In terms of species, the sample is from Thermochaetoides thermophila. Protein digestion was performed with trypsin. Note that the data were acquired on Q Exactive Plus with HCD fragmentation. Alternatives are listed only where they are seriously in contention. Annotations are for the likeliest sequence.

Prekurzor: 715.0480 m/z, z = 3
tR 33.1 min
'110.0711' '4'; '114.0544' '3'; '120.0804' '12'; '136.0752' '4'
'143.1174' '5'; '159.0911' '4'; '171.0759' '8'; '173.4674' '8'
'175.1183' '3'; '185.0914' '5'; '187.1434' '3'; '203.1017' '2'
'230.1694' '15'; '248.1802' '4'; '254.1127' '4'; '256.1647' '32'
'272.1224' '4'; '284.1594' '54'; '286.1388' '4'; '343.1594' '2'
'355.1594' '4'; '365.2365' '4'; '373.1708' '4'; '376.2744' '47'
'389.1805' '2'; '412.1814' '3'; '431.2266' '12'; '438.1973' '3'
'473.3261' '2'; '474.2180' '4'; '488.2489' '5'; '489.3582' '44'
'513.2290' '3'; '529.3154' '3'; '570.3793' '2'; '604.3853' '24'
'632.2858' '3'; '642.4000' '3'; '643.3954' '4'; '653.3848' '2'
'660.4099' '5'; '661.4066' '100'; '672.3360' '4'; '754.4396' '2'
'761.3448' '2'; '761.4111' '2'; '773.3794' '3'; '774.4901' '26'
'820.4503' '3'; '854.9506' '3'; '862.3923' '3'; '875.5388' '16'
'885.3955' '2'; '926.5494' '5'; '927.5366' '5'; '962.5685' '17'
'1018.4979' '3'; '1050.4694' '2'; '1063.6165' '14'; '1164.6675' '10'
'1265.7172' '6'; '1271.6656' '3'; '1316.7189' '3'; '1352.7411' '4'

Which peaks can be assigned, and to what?
114.0544 = b1 | 120.0804 = immonium F | 171.0759 = b2 | 185.0914 = TT-H2O internal | 203.1017 = TT internal | 230.1694 = intact tag | 256.1647 = a3 | 284.1594 = b3 | 286.1388 = LGD internal | 376.2744 = y1 | 431.2266 = b4 | 488.2489 = b5 | 489.3582 = y2 | 604.3853 = y3 | 643.3954 = y4-H2O | 661.4066 = y4 | 672.3360 = b7-H2O | 773.3794 = b8-H2O | 774.4901 = y5 | 875.5388 = y6 | 962.5685 = y7 | 1063.6165 = y8 | 1164.6675 = y9 | 1265.7172 = y10 | 1352.7411 = y11

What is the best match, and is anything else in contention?
(ac)-AGLFGTTTSTTTSTLGDLK(tmt)
Certainty: 0.99

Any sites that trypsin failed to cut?
No missed cleavages.

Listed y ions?
y1, y2, y3, y4, y5, y6, y7, y8, y9, y10 and y11.